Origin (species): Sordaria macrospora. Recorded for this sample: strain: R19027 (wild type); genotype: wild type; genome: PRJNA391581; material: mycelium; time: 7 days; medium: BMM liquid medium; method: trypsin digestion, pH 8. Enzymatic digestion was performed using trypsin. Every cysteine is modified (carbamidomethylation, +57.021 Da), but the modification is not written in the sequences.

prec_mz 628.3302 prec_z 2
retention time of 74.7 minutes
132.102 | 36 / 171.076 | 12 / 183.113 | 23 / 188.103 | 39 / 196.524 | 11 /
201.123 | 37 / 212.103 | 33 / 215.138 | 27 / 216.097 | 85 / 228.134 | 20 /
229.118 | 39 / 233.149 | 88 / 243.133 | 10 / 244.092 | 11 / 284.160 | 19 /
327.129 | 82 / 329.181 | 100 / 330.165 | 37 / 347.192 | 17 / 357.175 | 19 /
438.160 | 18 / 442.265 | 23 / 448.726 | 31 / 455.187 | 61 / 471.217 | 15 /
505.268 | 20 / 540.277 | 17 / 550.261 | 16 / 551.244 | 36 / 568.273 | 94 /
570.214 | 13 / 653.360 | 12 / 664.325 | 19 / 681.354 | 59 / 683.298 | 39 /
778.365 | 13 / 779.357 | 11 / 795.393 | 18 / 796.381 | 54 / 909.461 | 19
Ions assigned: 132.102 y1 | 188.103 internal NT-CO | 201.123 a2 | 212.103 internal PN | 215.138 y2-H2O | 216.097 internal NT | 228.134 internal IN | 229.118 b2 | 233.149 y2 | 244.092 internal DQ | 327.129 internal DPN | 329.181 y3-H2O | 330.165 y3-NH3 | 347.192 y3 | 357.175 internal DQL | 442.265 y4-H2O | 455.187 internal PNDQ | 471.217 internal NDQL | 568.273 internal PNDQL | 681.354 internal PNDQLI | 683.298 b6 | 778.365 b7-H2O | 779.357 b7-NH3 | 796.381 b7 | 909.461 b8
Putative peptide: LDPNDQLINTL
Match probability: 98%
Mods: none
Chemical formula: C54H90N14O20
Theoretical neutral mass: 1254.6456 Da
Precursor error: +0.2 ppm
Intensity explained: 79%
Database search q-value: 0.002
Protein: Glycosyl transferase family 1 domain-containing protein (SMACR_05699, A0A8S8ZNX9)
Residues: 711-721
Precursor neutral mass: 1254.646 Da